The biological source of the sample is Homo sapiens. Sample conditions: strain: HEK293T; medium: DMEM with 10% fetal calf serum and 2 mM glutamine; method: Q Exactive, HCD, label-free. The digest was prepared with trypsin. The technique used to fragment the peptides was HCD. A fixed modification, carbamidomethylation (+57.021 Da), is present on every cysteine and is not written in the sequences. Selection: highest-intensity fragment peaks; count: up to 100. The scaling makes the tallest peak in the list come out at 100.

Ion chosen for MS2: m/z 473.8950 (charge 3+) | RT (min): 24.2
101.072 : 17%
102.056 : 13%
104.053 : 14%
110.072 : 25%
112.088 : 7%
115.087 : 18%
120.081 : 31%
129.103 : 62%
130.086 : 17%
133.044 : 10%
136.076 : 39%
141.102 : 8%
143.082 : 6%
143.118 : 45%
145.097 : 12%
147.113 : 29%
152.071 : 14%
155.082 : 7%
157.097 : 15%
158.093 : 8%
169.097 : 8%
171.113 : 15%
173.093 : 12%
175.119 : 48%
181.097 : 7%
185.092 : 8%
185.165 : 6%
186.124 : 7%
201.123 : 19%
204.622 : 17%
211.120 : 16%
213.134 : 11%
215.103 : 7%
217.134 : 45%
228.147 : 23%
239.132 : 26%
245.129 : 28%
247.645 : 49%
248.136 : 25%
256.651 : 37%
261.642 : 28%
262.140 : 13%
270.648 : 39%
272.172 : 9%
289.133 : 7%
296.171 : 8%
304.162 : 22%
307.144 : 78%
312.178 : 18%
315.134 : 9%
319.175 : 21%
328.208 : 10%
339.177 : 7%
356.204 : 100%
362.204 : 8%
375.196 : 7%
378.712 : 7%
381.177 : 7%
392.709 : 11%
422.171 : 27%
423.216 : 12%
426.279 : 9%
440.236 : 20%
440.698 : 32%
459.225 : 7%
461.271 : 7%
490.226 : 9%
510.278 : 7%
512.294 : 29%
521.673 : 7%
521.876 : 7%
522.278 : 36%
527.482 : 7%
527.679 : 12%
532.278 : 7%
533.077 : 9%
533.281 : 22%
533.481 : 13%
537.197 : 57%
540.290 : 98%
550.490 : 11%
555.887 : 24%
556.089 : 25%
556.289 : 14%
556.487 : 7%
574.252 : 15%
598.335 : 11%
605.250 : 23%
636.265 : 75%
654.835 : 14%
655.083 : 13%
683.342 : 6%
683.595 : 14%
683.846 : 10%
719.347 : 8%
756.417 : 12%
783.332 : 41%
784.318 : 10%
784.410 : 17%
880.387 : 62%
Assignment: ARQPSPFVDDCK
Estimated confidence: 99%
Monoisotopic mass: 1418.6612 Da
Mass error: +1.4 ppm
Intensity explained: 54%
Protein match: RNA-binding protein 20 (RBM20, Q5T481)
Organism: Homo sapiens
Precursor neutral mass: 1418.663 Da
Peak annotations:
  356.204 b3
  540.290 b5
  307.144 y2
  636.265 y5
  129.103 y1-18
  880.387 y7
  537.197 y4
  217.134 internal PF-28
  783.332 y6
  270.648 b5^2+
  522.278 b5-18
  440.698 y7^2+
  120.081 imm F
  147.113 y1
  512.294 a5
  245.129 internal PF
  261.642 b5-18^2+
  422.171 y3
  228.147 b2
  319.175 b6^2+
  130.086 y1-17
  101.072 imm Q
  784.410 b7
  211.120 b2-17
  574.252 internal PFVDD
  157.097 internal PS-28
  756.417 a7
  392.709 b7^2+
  328.208 a3
  133.044 imm C(cam)
  185.092 internal PS
  459.225 internal PFVD
  112.088 imm R-17
  289.133 y2-18
  215.103 internal VD
  339.177 b3-17